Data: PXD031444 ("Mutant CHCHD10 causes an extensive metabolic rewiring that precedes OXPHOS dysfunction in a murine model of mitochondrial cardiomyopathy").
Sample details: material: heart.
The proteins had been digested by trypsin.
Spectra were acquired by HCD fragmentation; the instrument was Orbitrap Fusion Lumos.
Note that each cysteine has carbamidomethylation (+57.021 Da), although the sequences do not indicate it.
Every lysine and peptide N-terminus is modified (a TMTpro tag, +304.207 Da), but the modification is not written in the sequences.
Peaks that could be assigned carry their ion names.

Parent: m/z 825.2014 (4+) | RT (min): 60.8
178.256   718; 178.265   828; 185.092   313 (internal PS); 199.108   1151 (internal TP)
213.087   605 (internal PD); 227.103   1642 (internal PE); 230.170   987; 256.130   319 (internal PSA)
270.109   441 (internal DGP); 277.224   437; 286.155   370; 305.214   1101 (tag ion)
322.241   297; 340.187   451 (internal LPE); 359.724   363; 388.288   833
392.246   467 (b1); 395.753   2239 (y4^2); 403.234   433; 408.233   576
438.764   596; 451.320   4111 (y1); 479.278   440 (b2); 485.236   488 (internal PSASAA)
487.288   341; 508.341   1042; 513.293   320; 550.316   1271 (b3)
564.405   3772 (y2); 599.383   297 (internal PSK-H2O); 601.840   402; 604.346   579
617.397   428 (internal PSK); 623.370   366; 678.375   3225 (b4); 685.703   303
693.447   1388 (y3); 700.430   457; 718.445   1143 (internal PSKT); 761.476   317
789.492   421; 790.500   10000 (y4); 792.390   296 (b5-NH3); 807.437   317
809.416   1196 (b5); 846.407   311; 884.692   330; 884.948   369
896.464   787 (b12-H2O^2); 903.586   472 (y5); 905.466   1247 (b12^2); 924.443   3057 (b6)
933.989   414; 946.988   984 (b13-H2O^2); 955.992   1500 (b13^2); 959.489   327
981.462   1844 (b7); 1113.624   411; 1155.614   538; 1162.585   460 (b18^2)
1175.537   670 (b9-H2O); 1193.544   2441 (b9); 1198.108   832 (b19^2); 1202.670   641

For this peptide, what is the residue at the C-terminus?
K (lysine).

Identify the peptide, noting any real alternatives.
SSAQMDGPDPSKTPSASAALPELK
Posterior probability: 99%
Other possibilities: none

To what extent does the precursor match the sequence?
The computed m/z is 825.2009; the error is therefore +0.6 ppm.

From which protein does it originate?
Nicotinamide/nicotinic acid mononucleotide adenylyltransferase 3 (Nmnat3, Q99JR6), residues 107 to 130.

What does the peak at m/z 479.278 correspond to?
Ion b2 is the peak at m/z 479.278: the first 2 residues (SS), charge 1+.

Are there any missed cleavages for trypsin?
Number missed: 1, directly after K12.